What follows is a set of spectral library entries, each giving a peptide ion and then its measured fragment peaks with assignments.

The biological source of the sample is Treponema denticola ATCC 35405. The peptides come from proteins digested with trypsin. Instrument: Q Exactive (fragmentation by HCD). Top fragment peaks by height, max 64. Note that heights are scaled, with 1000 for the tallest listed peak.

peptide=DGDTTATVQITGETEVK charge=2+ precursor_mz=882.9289
[120.08,194],
[126.06,246],
[129.10,697] y1-H2O,
[130.09,372] y1-NH3,
[136.08,269],
[138.06,943],
[147.11,451] y1,
[168.07,282],
[173.06,402] b2,
[173.09,160] TA internal,
[175.12,307],
[185.09,458] TT-H2O internal,
[187.07,201] GE internal,
[199.07,139] DT-H2O internal,
[201.12,166] TV internal,
[203.10,138] TT internal,
[204.09,297],
[216.10,132],
[217.08,278] DT internal,
[228.13,242] VQ internal,
[231.10,201] ET internal,
[240.14,175],
[246.18,465] y2,
[254.15,152],
[256.09,212],
[256.13,373],
[270.11,198] TGE-H2O internal,
[274.10,211],
[282.11,162],
[288.08,646] b3,
[288.12,278] TGE internal,
[329.18,252] TVQ internal,
[339.13,141],
[357.18,154],
[357.21,180] y3-H2O,
[359.12,147],
[371.12,361] b4-H2O,
[371.16,158],
[389.13,341] b4,
[454.15,408],
[472.16,296] b5-H2O,
[476.27,582] y4,
[500.20,181],
[518.21,187],
[525.19,282],
[543.20,265] b6-H2O,
[605.31,140] y5,
[619.30,211],
[626.24,225],
[644.24,229],
[662.34,661] y6,
[743.32,171] b8-H2O,
[763.38,1000] y7,
[876.47,592] y8,
[969.45,141],
[986.51,201] y9-H2O,
[987.50,520] y9-NH3,
[1004.53,627] y9,
[1082.53,173],
[1103.60,500] y10,
[1195.61,132],
[1204.64,601] y11,
[1275.68,324] y12,
[1376.72,155] y13
Reliability: firm

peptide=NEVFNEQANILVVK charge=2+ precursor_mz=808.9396
[120.08,312] imm F,
[129.10,155] y1-H2O,
[130.09,104] y1-NH3,
[136.08,106],
[147.11,190] y1,
[157.06,48],
[171.08,61],
[175.12,36],
[181.06,57],
[185.06,65],
[186.09,39] AN internal,
[198.09,36],
[199.07,137],
[200.14,34] NI-CO internal,
[201.12,56],
[213.16,41] LV internal,
[216.10,502] a2,
[219.15,70] VF-CO internal,
[226.08,257] b2-H2O,
[227.07,47] b2-NH3,
[228.13,68] NI internal,
[238.12,43],
[240.10,38],
[244.09,1000] b2,
[246.18,197] y2,
[247.14,36] VF internal,
[262.12,93] FN internal,
[279.15,33],
[284.12,90],
[299.17,75] ANI internal,
[308.12,46],
[314.15,42] QAN internal,
[325.15,72] b3-H2O,
[326.13,84] b3-NH3,
[341.22,68] NIL internal,
[343.16,481] b3,
[345.25,107] y3,
[372.15,57] NEQ internal,
[382.21,36],
[391.16,63] FNE internal,
[410.20,47],
[412.26,55] ANIL internal,
[425.18,32],
[427.24,32],
[440.29,35] NILV internal,
[443.19,56] NEQA internal,
[458.33,161] y4,
[490.23,34] b4,
[511.32,35],
[523.29,37],
[538.26,48],
[571.42,46] y5,
[653.29,40],
[670.32,56],
[685.46,47] y6,
[756.50,76] y7,
[800.36,39],
[817.38,42],
[867.54,32] y8-NH3,
[884.56,52] y8,
[1013.61,42] y9,
[1127.64,55] y10,
[1274.72,46] y11,
[1275.72,54] y11 iso1
Reliability: firm

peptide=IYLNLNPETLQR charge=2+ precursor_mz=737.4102
[120.08,172],
[129.10,133],
[130.09,40],
[136.08,911] imm Y,
[143.12,63],
[147.11,66],
[155.12,37],
[157.13,80],
[158.09,44] y1-NH3,
[169.13,44],
[171.11,46],
[175.12,312] y1,
[183.11,151],
[185.13,59],
[199.11,39] PE-CO internal,
[200.14,166] LN-CO internal,
[201.12,36],
[211.11,59],
[215.14,34] TL internal,
[226.12,33],
[227.10,76] PE internal,
[228.13,353] LN internal,
[242.15,36] LQ internal,
[245.13,35],
[249.16,930] a2,
[277.15,579] b2,
[286.15,73] y2-NH3,
[296.20,53],
[303.18,78] y2,
[310.14,46] PET-H2O internal,
[317.22,53],
[328.15,92] PET internal,
[329.15,75],
[341.22,105] LNL internal,
[342.18,43] NLN internal,
[345.22,60],
[346.18,60],
[372.20,36] y6++,
[390.24,54] b3,
[391.20,169] YLN internal,
[393.22,38],
[416.26,53] y3,
[459.26,70],
[504.28,77] b4,
[517.31,239] y4,
[569.29,33] PETLQ internal,
[646.35,57] y5,
[664.34,33],
[726.38,99] y6-NH3,
[743.41,1000] y6,
[779.37,38],
[840.42,134] y7-NH3,
[857.45,468] y7,
[868.41,37],
[878.44,34],
[970.53,228] y8,
[1047.53,37],
[1067.54,57] y9-NH3,
[1084.58,347] y9,
[1095.54,45],
[1180.63,44] y10-NH3,
[1197.66,248] y10,
[1208.63,42],
[1360.73,38] y11
Reliability: firm